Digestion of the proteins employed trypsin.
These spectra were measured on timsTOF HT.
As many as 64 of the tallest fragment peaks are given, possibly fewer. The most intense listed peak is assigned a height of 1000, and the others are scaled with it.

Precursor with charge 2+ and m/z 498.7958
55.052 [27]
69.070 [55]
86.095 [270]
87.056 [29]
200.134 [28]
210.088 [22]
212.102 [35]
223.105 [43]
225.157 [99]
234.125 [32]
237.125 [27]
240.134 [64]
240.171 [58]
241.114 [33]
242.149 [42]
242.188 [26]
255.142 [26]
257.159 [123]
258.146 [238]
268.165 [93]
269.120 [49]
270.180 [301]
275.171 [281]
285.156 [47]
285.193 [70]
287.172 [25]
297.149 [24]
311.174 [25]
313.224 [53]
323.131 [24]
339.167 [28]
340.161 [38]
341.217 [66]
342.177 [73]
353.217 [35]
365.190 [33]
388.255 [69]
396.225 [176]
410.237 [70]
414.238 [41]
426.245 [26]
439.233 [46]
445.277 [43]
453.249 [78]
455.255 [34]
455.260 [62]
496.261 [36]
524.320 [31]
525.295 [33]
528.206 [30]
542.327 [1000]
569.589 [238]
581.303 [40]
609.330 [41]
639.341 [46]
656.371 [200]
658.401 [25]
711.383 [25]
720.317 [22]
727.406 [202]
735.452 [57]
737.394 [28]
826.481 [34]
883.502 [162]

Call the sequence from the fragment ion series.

For the precursor at m/z 498.7958 in charge state 2+, the neutral mass is 995.577 Da.

Starting from water plus a proton (19.018), the y series reads from the C-terminus:
y2 275.171: +256.153 = a gap consistent with K + Q
y3 388.255: +113.084 = L/I
y4 445.277: +57.022 = G
y5 542.327: +97.050 = P
y6 656.371: +114.044 = N
y7 727.406: +71.035 = A
y8 826.481: +99.075 = V
y9 883.502: +57.021 = G
The whole peptide (MH+) lies 113.08 above the last y ion, matching L/I

We read the b series from the N-terminus, starting from a proton (1.007):
b? 270.180: +269.173 = a gap consistent with L/I + R
b? 341.217: +71.037 = A
b? 455.260: +114.043 = N
b? 609.330: +154.070 = a gap consistent with G + P
From the last b ion to the whole peptide (MH+ - H2O): 369.24 = an unresolved gap

What the steps support is LGVANPGL[256.153]; they leave the rest open. Mass does not tell L from I, so L stands for either.

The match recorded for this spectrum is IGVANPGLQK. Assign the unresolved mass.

256.153 = QK (calculated 256.154)
Peptide mass: 995.576 Da (calculated).

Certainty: very high, 99%
Peaks accounted for: y2+ +QK = 275.17, y3+ +L = 388.26, y4+ +G = 445.28, y5+ +P = 542.33, y6+ +N = 656.37, y7+ +A = 727.41, y8+ +V = 826.48, y9+ +G = 883.50, b3+ +IGV = 270.18, b4+ +A = 341.22, b5+ +N = 455.26, b7+ +PG = 609.33, y2-H2O+ = 257.16, y2-NH3+ = 258.15, y6-NH3+ = 639.34, a3+ = 242.19, a4+ = 313.22, internal NP = 212.10, internal LQ = 242.15, internal PGL = 268.17, internal VAN = 285.16, internal ANPG = 340.16, internal GVAN = 342.18, internal PGLQ = 396.23, L/I immonium = 86.10, N immonium = 87.06